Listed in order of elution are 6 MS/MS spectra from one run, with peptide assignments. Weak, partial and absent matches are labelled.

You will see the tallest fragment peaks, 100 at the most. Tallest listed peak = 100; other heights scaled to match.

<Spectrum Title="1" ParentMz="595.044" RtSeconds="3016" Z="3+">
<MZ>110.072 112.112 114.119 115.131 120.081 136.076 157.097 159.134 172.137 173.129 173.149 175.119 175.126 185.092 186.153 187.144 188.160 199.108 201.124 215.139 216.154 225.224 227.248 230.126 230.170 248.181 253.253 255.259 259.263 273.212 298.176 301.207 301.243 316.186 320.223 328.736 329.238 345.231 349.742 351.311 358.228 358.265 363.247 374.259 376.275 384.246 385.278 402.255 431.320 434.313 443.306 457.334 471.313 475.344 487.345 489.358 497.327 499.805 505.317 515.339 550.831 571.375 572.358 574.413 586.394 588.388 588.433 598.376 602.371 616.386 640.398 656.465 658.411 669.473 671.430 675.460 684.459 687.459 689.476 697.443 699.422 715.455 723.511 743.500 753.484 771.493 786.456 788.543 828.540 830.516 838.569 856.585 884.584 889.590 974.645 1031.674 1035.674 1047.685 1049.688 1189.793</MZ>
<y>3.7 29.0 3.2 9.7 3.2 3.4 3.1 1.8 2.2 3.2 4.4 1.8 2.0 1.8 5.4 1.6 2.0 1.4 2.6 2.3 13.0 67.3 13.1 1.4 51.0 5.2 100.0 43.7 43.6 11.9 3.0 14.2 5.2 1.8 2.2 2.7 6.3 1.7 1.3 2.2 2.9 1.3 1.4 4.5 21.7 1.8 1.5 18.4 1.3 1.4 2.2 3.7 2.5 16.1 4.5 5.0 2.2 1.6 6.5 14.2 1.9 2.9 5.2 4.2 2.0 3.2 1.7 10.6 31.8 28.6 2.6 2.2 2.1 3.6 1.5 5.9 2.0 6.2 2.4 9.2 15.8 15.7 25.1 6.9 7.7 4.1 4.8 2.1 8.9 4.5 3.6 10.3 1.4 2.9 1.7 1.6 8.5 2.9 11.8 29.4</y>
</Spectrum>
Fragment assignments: 376.28 [y1+ +K(tmt)], 505.32 [y2+ +E], 602.37 [y3+ +P], 699.42 [y4+ +P], 786.46 [y5+ +S], 457.33 [b2+ +VK(tmt)], 571.38 [b4+ +GG], 684.46 [b5+ +L], 771.49 [b6+ +S], 358.27 [y1-H2O+], 497.33 [b3-NH3+], 753.48 [b6-H2O+], 656.47 [a5+], 743.50 [a6+], 230.17 [tag ion]
Rank 1: VK(tmt)GGLSIISPPEK(tmt)
Certainty: 0.90
Next best: n/a
Bonds covered: 9 of 12
Observed mass: 1782.110 Da

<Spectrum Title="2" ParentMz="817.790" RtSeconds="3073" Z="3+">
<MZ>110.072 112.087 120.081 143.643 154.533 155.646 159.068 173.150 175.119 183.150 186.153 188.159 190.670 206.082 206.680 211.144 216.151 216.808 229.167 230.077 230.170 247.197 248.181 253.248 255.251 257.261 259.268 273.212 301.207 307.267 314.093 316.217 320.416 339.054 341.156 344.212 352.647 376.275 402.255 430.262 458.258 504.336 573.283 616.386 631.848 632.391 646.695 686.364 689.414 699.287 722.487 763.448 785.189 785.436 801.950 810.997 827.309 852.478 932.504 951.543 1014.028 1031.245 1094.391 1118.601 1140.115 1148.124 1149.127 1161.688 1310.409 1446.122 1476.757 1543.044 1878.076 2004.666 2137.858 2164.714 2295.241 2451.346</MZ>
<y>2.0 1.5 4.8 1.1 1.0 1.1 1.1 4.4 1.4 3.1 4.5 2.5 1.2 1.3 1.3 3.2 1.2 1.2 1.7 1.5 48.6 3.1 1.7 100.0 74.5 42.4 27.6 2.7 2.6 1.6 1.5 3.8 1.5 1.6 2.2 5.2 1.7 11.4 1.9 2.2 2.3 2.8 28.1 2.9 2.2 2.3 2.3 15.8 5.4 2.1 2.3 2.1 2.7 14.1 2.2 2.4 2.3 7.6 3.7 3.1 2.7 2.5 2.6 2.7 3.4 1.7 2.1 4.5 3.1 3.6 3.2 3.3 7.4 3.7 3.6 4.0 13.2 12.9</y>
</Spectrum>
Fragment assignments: 376.28 [y1+ +K(tmt)], 504.34 [y2+ +Q], 632.39 [y3+ +Q], 689.41 [y4+ +G], 852.48 [y5+ +Y], 951.54 [y6+ +V], 1161.69 [y8+ +PI], 1878.08 [y14+], 344.21 [b1+ +(tmt)-N], 458.26 [b2+ +N], 573.28 [b3+ +D], 686.36 [b4+ +L], 785.44 [b5+ +V], 932.50 [b6+ +F], 316.22 [a1+], 430.26 [a2+], 112.09 [Imm-R-NH3], 120.08 [Imm-F], 230.17 [tag ion]
Rank 1: (tmt)-NNDLVFSNRPIVYGQQK(tmt) selected as M+1
Certainty: 0.95
Next best: n/a
Bonds covered: 13 of 16
Observed mass: 2450.348 Da (M+1 peak)

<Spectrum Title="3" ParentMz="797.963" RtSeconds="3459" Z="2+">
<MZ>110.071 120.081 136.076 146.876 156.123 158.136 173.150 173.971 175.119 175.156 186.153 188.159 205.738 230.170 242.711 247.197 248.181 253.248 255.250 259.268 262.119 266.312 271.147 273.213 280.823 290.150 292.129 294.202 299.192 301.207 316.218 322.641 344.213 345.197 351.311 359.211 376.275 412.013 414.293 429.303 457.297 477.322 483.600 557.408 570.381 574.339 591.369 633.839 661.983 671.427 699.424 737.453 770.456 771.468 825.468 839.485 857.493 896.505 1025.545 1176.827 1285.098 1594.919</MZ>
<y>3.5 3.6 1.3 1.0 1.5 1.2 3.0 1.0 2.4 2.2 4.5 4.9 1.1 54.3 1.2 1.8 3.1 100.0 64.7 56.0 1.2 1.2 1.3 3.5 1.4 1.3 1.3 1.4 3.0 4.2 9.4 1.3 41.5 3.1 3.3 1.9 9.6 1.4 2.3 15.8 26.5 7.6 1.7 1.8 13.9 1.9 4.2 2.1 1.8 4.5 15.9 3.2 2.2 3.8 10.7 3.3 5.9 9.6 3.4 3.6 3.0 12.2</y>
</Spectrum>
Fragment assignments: 376.28 [y1+ +K(tmt)], 477.32 [y2+ +T], 591.37 [y3+ +N], 825.47 [y5+ +SF], 896.51 [y6+ +A], 1025.55 [y7+ +E], 344.21 [b1+ +(tmt)-N], 457.30 [b2+ +I], 570.38 [b3+ +L], 699.42 [b4+ +E], 770.46 [b5+ +A], 857.49 [b6+ +S], 574.34 [y3-NH3+], 839.49 [b6-H2O+], 316.22 [a1+], 429.30 [a2+], 671.43 [a4+], 1594.92 [prec+], 120.08 [Imm-F], 230.17 [tag ion]
Rank 1: (tmt)-NILEASFNTK(tmt)
Certainty: 0.75
Next best: n/a
Observed mass: 1593.911 Da

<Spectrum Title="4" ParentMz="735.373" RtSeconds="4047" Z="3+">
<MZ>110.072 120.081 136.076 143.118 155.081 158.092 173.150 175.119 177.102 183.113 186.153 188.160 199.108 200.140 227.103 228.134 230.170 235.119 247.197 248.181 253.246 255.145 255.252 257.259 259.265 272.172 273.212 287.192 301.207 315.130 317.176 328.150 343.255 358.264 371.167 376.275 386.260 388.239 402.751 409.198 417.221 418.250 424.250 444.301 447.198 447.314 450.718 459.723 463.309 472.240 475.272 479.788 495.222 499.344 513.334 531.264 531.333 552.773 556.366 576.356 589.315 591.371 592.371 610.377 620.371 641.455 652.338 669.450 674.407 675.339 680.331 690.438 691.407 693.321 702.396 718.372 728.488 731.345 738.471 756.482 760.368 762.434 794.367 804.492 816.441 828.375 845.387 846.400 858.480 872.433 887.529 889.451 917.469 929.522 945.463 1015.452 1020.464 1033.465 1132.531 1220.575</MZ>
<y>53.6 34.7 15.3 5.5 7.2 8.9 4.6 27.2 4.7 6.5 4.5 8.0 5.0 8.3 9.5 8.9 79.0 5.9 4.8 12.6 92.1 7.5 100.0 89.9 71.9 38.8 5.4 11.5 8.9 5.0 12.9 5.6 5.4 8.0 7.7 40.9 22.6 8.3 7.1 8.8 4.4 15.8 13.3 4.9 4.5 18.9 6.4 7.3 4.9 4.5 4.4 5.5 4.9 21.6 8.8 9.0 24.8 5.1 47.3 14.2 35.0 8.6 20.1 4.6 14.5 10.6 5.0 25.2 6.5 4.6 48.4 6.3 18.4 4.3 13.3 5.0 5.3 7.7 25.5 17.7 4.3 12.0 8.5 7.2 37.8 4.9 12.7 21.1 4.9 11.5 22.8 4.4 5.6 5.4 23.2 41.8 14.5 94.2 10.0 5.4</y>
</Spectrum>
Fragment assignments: 376.28 [y1+ +K[+229.1629]], 447.31 [y2+ +A], 576.36 [y3+ +E], 762.43 [y4+ +W], 418.25 [b2+ +[+229.1629]-TS], 531.33 [b3+ +L], 680.33 [b4+ +C[+45.9877]], 409.20 [b5++ +H], 459.72 [b6++ +T], 1033.47 [b7+ +D], 1132.53 [b8+ +V], 358.26 [y1-H2O+], 828.38 [y11-H2O++], 450.72 [b6-H2O++], 1015.45 [b7-H2O+], 652.34 [a4+], 110.07 [Imm-H], 120.08 [Imm-F], 136.08 [Imm-Y], 230.17 [tag ion]
Rank 1: [+229.1629]-TSLC[+45.9877]HTDVYFWEAK[+229.1629]
Certainty: 0.90
Next best: n/a
Observed mass: 2203.097 Da

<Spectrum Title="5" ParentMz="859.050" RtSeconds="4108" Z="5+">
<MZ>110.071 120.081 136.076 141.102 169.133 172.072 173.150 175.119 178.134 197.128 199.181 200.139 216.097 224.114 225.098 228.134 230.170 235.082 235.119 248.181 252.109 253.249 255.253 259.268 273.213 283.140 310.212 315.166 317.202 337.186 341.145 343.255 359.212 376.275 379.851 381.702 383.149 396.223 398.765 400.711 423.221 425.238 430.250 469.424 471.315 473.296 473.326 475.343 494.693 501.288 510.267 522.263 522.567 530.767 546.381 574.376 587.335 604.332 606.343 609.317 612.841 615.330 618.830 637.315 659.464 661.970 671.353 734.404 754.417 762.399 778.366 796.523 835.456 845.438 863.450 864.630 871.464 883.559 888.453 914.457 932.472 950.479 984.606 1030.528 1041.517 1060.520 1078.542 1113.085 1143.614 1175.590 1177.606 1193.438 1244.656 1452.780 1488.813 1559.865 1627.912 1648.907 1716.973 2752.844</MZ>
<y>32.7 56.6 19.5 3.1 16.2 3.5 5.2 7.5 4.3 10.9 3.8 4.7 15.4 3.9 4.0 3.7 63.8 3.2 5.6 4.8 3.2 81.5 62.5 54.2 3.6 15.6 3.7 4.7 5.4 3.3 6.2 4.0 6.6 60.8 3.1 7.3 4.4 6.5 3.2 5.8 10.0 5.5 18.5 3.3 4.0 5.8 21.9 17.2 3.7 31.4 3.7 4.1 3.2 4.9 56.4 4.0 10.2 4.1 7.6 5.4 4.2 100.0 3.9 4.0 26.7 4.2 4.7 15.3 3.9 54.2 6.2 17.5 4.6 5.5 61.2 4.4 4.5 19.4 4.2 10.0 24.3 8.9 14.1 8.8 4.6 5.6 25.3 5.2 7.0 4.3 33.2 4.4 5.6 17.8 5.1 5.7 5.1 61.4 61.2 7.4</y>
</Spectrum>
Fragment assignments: 376.28 [y1+ +K[+229.1629]], 475.34 [y2+ +V], 546.38 [y3+ +A], 659.46 [y4+ +I], 796.52 [y5+ +H], 398.77 [y5++], 883.56 [y6+ +S], 984.61 [y7+ +T], 612.84 [y9++ +CH], 1452.78 [y11+ +LD], 1648.91 [y13+ +PV], 359.21 [b1+ +[+229.1629]-E], 430.25 [b2+ +A], 501.29 [b3+ +A], 615.33 [b4+ +N], 762.40 [b5+ +F], 863.45 [b6+ +T], 950.48 [b7+ +S], 1078.54 [b8+ +Q], 1177.61 [b9+ +V], 604.33 [y9-NH3++], 1244.66 [y22-H2O++], 845.44 [b6-H2O+], 932.47 [b7-H2O+], 1060.52 [b8-H2O+], 473.30 [a3+], 587.34 [a4+], 734.40 [a5+], 835.46 [a6+], 169.13 [internal-PV-CO], 172.07 [internal-GN], 197.13 [internal-PV], 200.14 [internal-QV-CO], 216.10 [internal-SQ], 224.11 [internal-NH-CO], 225.10 [internal-SH], 228.13 [internal-QV], 235.12 [internal-HP], 252.11 [internal-NH], 283.14 [internal-PGQ], 310.21 [internal-PVL], 315.17 [internal-SQV], 383.15 [internal-MNH], 396.22 [internal-PGQI], 425.24 [internal-PVLD], 110.07 [Imm-H], 120.08 [Imm-F], 136.08 [Imm-Y], 230.17 [tag ion]
Rank 1: [+229.1629]-EAANFTSQVIIMNHPGQIGNGYAPVLDCHTSHIAVK[+229.1629]
Certainty: 0.90
Next best: n/a
Observed mass: 4290.214 Da

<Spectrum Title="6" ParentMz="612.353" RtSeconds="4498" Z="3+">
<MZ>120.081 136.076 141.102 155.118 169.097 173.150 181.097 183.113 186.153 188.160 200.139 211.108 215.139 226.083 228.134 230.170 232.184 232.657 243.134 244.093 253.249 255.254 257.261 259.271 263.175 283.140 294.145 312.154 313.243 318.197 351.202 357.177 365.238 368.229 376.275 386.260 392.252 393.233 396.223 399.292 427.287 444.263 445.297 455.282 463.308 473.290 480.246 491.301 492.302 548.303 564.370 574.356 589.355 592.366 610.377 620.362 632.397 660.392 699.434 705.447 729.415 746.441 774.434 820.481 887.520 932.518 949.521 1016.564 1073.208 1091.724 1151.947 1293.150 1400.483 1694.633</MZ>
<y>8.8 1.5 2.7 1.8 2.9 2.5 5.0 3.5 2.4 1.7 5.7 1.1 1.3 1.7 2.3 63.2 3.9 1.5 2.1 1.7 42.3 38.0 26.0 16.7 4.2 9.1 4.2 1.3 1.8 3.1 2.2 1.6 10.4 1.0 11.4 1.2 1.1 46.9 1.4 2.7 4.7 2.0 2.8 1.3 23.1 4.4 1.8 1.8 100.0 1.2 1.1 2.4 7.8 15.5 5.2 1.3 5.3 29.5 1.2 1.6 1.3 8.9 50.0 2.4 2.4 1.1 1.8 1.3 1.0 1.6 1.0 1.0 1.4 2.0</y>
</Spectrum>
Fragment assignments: none made
Rank 1: unassigned
Observed mass: 1834.037 Da

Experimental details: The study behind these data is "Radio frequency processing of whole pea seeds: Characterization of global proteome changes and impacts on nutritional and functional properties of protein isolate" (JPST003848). The sample originates from Lathyrus oleraceus subsp. oleraceus. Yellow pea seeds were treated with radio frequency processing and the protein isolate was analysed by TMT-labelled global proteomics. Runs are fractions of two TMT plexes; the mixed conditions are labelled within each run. Sample conditions: material: seed protein isolate. The protease here was trypsin. Which instrument? Q Exactive.